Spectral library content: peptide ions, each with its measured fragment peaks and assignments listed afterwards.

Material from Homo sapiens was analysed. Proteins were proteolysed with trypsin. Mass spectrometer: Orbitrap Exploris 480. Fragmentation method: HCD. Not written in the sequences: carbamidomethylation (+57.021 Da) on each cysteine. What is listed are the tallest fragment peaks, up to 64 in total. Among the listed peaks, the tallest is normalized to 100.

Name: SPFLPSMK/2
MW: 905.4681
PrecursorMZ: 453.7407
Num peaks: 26
120.081 43 imm. F
129.102 15 y_1-H2O
130.085 10 y_1-NH3
147.113 32 y_1
157.097 65 a_2
173.878 15
173.900 18
174.056 13
185.092 41 b_2
188.994 10
201.832 10
217.133 19 PF-CO internal
226.992 37
227.024 23
233.165 16
245.127 29 PF internal
325.070 22
365.187 12 y_3
410.225 41 y_7^2+
445.241 13 b_4
462.239 100 y_4
463.236 15
575.322 31 y_5
578.138 11
722.390 38 y_6
806.314 11
Reliability: 0.99